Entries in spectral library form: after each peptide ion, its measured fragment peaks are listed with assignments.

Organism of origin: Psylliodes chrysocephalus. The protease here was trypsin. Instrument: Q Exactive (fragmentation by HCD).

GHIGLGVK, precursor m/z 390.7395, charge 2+
70.066	0.02
72.081	0.18 [immonium V]
74.061	0.02
84.045	0.04
84.077	0.02
84.081	1.00 [immonium K-NH3]
85.929	0.02
86.097	0.12 [immonium L/I]
101.108	0.02 [immonium K]
102.055	0.06
110.072	0.06 [immonium H]
122.072	0.04
129.102	0.57 [y1-H2O]
130.076	0.02
130.086	0.36 [y1-NH3]
136.076	0.02
147.113	0.48 [y1]
147.125	0.02
149.024	0.16
150.066	0.04
166.061	0.02
167.034	0.04
167.093	0.27 [a2]
171.112	0.01 [internal IG]
175.119	0.02
178.061	0.21
195.088	0.90 [b2]
195.106	0.02
223.038	0.02
228.134	0.02 [internal GLG]
228.171	0.02 [y2-H2O]
231.149	0.06
237.123	0.04
240.134	0.06
243.133	0.01
246.181	0.05 [y2]
258.145	0.05
259.145	0.01 [b6-H2O 2+]
263.101	0.02
266.162	0.01
276.155	0.05
290.164	0.01 [b3-H2O]
299.208	0.04
303.203	0.07 [y3]
308.171	0.12 [b3]
327.204	0.04 [internal GLGV]
341.218	0.02 [internal IGLG]
362.230	0.17 [y7 2+]
365.192	0.02 [b4]
373.225	0.11
373.720	0.05
374.170	0.04
381.705	0.31
384.510	0.01
412.294	0.02
416.286	0.02 [y4]
473.308	0.21 [y5]
478.278	0.04 [b5]
504.268	0.07
535.300	0.09 [b6]
586.392	0.23 [y6]
606.363	0.01
634.357	0.01
651.335	0.10
Probability: 99%

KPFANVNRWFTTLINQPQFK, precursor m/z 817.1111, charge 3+
175.119	0.19
185.129	0.12
215.140	0.12 [internal TL]
217.134	0.13 [internal PF-CO]
219.150	0.09
226.118	0.23 [internal QP]
226.155	0.20 [b2]
228.134	0.10 [internal IN]
229.119	0.09
235.144	0.23
243.134	0.10
245.128	0.10 [internal PF]
251.150	0.15
263.139	0.30
294.181	0.24 [y2]
299.139	0.10
332.199	0.19
355.214	0.10 [b3-H2O]
444.279	0.10
469.258	0.10
490.229	0.13
519.293	0.68 [y4]
582.342	0.13
602.837	0.11
658.836	0.10
718.338	0.13
731.884	0.10 [b12 2+]
761.394	0.28 [y6]
768.441	0.16
774.414	0.15 [y19 3+]
779.422	0.09 [b13-H2O 2+]
788.431	0.31 [b13 2+]
788.920	0.22
802.434	0.09
811.106	0.42 [prec-H2O 3+]
811.437	1.00 [prec-NH3 3+]
831.425	0.10
844.969	0.20 [b14 2+]
874.483	0.23 [y7]
875.472	0.10
897.476	0.09
901.987	0.18 [b15 2+]
910.499	0.12 [b8-NH3]
915.476	0.11
953.448	0.11
957.506	0.10 [b16-NH3 2+]
962.448	0.09
966.017	0.36 [b16 2+]
974.011	0.09
974.507	0.12
987.539	0.10
1003.542	0.20 [y16 2+]
1039.054	0.31 [y17 2+]
1075.482	0.24
1078.576	0.11 [b18 2+]
1088.608	0.13 [y9]
1094.023	0.11
1112.586	0.41 [y18 2+]
1118.539	0.11
1152.602	0.13 [y19-NH3 2+]
1161.121	0.77 [y19 2+]
1189.661	0.13 [y10]
1204.528	0.37
1303.605	0.16
Probability: 99%

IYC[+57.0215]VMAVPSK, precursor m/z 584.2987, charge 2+
84.045	0.05
84.082	0.05 [immonium K-NH3]
86.097	0.80 [immonium L/I]
101.072	0.06
102.056	0.07
104.053	0.05 [immonium M]
110.072	0.05
120.081	0.09
129.102	0.15 [y1-H2O]
131.118	0.06
133.043	0.23 [immonium C(cam)]
136.076	0.66 [immonium Y]
147.113	0.16 [y1]
159.091	0.07
175.119	0.15
181.098	0.05
185.166	0.05
197.129	0.05 [internal VP]
199.180	0.16
201.124	0.05
212.104	0.05
213.160	0.05
215.139	0.07
225.124	0.04
229.116	0.06
232.112	0.14 [internal C[+57.0215]V-CO]
234.145	0.09 [y2]
243.133	0.15
244.165	0.23
249.159	0.70 [a2]
260.106	0.10 [internal C[+57.0215]V]
277.154	0.23 [b2]
302.151	0.08 [internal VMA]
313.187	0.06 [y3-H2O]
313.225	0.05
324.101	0.10 [internal YC[+57.0215]]
325.187	0.06
331.197	1.00 [y3]
342.202	0.10
346.175	0.09
354.164	0.08
372.176	0.17
391.146	0.08 [internal C[+57.0215]VM]
421.189	0.04
430.266	0.10 [y4]
437.184	0.12 [b3]
446.231	0.06 [y8 2+]
447.220	0.05
462.184	0.21 [internal C[+57.0215]VMA]
471.247	0.06
472.289	0.12
492.787	0.04
501.305	0.09 [y5]
551.786	0.13
561.252	0.07
601.332	0.11
625.253	0.05
632.345	0.22 [y6]
731.411	0.22 [y7]
891.444	0.26 [y8]
893.397	0.07
942.377	0.07
1054.510	0.06 [y9]
1055.500	0.06
Probability: 99%